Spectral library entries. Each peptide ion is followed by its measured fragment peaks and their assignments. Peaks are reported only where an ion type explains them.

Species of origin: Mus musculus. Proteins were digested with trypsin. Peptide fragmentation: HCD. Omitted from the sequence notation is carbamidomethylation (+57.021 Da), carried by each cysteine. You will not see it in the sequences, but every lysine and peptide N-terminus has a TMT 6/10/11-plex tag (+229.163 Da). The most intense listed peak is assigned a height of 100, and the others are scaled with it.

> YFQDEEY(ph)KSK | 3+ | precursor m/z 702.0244
m/z:230.169; height:100; id:intact tag
m/z:669.364; height:52; id:precursor-H3PO4 3+
m/z:783.384; height:35; id:b4
m/z:652.337; height:25; id:y6-H2O 2+
m/z:393.232; height:25; id:b1
m/z:696.019; height:19; id:precursor-H2O 3+
m/z:856.419; height:15; id:y9 2+
m/z:540.301; height:14; id:b2
m/z:376.274; height:13; id:y1
m/z:365.237; height:13; id:a1
m/z:463.306; height:12; id:y2
m/z:661.343; height:11; id:y6 2+
m/z:136.075; height:10; id:Y immonium
m/z:120.081; height:8; id:F immonium
m/z:596.820; height:8; id:y5 2+
m/z:1041.466; height:8; id:b6
m/z:668.358; height:7; id:b3
m/z:774.368; height:7; id:y8-NH3 2+
m/z:912.423; height:7; id:b5
m/z:512.306; height:7; id:a2
m/z:718.855; height:6; id:y7 2+
m/z:216.041; height:5; id:Y(ph) immonium
m/z:532.301; height:5; id:y4 2+
m/z:587.815; height:3; id:y5-H2O 2+
m/z:410.785; height:3; id:y3 2+
Reliability: 99%

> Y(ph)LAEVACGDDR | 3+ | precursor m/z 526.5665
m/z:102.055; height:100; id:E immonium
m/z:786.361; height:93; id:b4
m/z:657.318; height:59; id:b3
m/z:693.259; height:53; id:y6
m/z:290.145; height:49; id:y2
m/z:175.118; height:42; id:y1
m/z:586.279; height:41; id:b2
m/z:473.197; height:35; id:b1
m/z:622.221; height:32; id:y5
m/z:136.075; height:28; id:Y immonium
m/z:133.043; height:23; id:C(cam) immonium
m/z:462.193; height:23; id:y4
m/z:558.284; height:12; id:a2
m/z:758.365; height:12; id:a4
m/z:216.041; height:8; id:Y(ph) immonium
m/z:629.321; height:8; id:a3
m/z:605.196; height:7; id:y5-NH3
m/z:230.169; height:7; id:intact tag
Reliability: 99%